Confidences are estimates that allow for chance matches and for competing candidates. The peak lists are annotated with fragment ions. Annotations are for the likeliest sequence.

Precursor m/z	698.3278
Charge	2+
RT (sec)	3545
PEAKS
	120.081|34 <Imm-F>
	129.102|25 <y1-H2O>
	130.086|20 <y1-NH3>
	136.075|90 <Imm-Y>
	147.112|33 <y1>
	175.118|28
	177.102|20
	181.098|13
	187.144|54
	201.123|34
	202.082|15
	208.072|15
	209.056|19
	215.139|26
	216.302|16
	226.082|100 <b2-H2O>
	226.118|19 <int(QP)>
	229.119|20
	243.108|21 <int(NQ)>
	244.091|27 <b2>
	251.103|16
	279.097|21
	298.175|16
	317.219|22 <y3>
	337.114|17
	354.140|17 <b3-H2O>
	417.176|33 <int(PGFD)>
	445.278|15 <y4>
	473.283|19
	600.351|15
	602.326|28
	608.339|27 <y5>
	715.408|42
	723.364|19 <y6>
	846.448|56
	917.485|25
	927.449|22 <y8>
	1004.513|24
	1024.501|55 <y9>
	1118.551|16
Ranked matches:
1. ENQPGFDYQGLK, probability 99%
Formula: C62H90N16O21
Precursor mass error: -4.0 ppm
Intensity explained: 51%
Protein: Bifunctional aspartokinase/homoserine dehydrogenase (thrA, B1VJ39)
Measured neutral mass: 1394.641 Da
Order taken from the database: E1-N2, G5-F6, G10-L11
Probably co-isolated: YDNSAMIEQAVR (2+), giving y1 175.118, b2 279.097, y4 473.283, y5 602.326, y6 715.408, y7 846.448, y8 917.485, y9 1004.513, y10 1118.551

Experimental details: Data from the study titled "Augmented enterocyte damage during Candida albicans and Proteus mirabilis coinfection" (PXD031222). Species in the dataset: Candida albicans and Proteus mirabilis HI4320. Experimental condition: strain: HI4320; medium: KBM cell culture medium; treatment: none (unconditioned medium); time: 5 h. Cleavage enzyme: trypsin. The data come from Q Exactive HF.